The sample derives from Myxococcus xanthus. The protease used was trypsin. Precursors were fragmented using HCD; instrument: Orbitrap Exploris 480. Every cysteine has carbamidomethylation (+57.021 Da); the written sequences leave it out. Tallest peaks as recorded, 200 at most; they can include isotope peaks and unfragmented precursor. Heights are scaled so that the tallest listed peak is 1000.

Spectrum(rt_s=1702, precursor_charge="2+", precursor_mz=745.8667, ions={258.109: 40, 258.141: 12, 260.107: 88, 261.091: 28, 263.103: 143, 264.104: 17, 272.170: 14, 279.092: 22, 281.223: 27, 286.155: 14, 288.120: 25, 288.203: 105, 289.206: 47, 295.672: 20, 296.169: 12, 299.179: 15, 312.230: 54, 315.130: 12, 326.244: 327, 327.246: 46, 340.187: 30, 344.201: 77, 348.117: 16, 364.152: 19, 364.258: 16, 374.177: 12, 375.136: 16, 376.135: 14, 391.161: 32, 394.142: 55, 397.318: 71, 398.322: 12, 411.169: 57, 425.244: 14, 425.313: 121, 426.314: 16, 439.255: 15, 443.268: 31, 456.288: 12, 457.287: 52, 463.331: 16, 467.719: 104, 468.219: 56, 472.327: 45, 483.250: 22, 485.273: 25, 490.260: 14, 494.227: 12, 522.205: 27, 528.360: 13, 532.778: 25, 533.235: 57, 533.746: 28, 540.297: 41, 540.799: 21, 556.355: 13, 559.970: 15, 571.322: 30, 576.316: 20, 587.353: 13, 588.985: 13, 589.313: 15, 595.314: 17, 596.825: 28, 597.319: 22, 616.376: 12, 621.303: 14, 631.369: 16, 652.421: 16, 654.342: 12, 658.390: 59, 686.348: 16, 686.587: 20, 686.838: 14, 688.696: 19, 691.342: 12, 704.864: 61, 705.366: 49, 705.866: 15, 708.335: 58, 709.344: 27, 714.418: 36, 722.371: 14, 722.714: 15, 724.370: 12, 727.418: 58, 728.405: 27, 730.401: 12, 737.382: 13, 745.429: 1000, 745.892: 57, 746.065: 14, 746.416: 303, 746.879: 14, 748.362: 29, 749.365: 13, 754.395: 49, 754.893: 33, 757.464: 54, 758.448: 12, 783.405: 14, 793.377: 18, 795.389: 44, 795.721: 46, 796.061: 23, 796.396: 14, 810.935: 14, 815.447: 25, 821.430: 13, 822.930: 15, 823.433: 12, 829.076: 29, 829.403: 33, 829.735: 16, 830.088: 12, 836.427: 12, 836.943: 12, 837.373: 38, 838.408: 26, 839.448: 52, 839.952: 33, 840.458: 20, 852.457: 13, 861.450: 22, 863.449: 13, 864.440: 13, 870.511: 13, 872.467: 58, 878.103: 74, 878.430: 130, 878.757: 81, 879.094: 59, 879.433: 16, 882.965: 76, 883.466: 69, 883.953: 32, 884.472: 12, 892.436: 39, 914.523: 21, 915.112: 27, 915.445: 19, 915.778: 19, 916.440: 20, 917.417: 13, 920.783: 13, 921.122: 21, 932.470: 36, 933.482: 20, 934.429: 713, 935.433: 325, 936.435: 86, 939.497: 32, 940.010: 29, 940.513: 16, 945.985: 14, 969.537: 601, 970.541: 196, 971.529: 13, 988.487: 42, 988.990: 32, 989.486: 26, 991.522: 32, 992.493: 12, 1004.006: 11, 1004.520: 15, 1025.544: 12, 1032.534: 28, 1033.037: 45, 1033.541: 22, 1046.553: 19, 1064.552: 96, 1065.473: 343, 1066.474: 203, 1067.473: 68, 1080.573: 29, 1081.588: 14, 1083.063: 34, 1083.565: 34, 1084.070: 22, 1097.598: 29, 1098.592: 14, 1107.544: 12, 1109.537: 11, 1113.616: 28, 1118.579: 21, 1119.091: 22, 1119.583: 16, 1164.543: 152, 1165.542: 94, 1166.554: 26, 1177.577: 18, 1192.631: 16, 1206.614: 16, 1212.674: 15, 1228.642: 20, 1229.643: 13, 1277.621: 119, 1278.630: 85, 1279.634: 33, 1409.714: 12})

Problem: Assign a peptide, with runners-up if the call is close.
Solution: FDMQPDVADAIIR
How sure: 99%
Other possibilities: none

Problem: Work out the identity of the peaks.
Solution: 258.109 internal ADA, 263.103 b2, 264.104 b2 isotope, 288.203 y2, 289.206 y2 isotope, 375.136 internal DMQ, 394.142 b3, 472.327 y4, 485.273 y9^2+, 522.205 b4, 540.297 y10-H2O^2+, 540.799 y10-H2O^2+ isotope, 587.353 y5, 658.390 y6, 757.464 y7, 969.537 y9, 970.541 y9 isotope, 1080.573 y10-NH3, 1097.598 y10, 1098.592 y10 isotope, 1228.642 y11, 1229.643 y11 isotope
Another precursor seems to contribute: LVLVMPESMSVER, charge 2, m/z 745.39; its peaks: 326.244 b3, 425.313 b4, 490.260 y4, 556.355 b5, 621.303 y5, 708.335 y6, 934.429 y8, 1065.473 y9, 1164.543 y10, 1277.621 y11